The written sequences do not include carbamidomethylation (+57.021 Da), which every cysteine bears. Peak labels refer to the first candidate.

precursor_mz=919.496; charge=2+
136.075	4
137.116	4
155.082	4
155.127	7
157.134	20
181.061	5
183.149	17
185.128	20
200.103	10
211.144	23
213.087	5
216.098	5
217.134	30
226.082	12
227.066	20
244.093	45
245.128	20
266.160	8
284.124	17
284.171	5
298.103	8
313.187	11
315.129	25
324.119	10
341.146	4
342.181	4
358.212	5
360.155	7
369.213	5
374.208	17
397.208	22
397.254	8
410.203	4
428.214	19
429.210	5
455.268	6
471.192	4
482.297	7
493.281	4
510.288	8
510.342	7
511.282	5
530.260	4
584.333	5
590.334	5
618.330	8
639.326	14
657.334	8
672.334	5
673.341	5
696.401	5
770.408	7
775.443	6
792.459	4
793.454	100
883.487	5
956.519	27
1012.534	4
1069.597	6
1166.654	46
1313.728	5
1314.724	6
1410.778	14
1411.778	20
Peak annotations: 136.075 is Imm-Y; 137.116 is y1-H2O; 155.082 is int(PG); 155.127 is y1; 157.134 is a2; 183.149 is int(PL-CO); 185.128 is b2; 200.103 is int(AQ); 211.144 is int(PL); 213.087 is int(DP); 216.098 is int(QD-CO); 217.134 is int(PF-CO); 244.093 is int(QD); 245.128 is int(PF); 266.160 is y2-H2O; 284.124 is int(PGE); 284.171 is y2; 313.187 is b3; 315.129 is int(AQD); 341.146 is int(QDP); 342.181 is int(PFP); 358.212 is int(FPL); 360.155 is int(DPF); 374.208 is int(PLY); 397.208 is int(PGEL); 397.254 is y3; 410.203 is b4-H2O; 428.214 is b4; 455.268 is int(PFPL); 510.342 is y4; 618.330 is int(PFPLY); 672.334 is b6; 696.401 is y6; 775.443 is y7-H2O; 793.454 is y7; 956.519 is y8; 1069.597 is y9; 1166.654 is y10; 1313.728 is y11; 1314.724 is y11 M+1; 1410.778 is y12; 1411.778 is y12 M+1
Peptide call: LAQDPFPLYPGELLEK[Label:13C(6)15N(2)] (prob. 0.99)
Mods: a heavy SILAC label on K16; Formula: C81[13C]6H132N16[15N]2O25; Explained intensity: 80%; Bond coverage: 13 of 15; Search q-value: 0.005; Measured neutral mass: 1836.977 Da

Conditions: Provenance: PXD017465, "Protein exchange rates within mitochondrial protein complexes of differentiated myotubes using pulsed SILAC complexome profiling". The sample is from Mus musculus. Sample conditions: strain: C2C12; material: differentiated myotubes, mitochondrial fraction; treatment: pulsed SILAC heavy arginine and lysine; time: 7 hours labelling. Proteolysis was carried out with trypsin. Note that the data were acquired on Q Exactive with HCD fragmentation.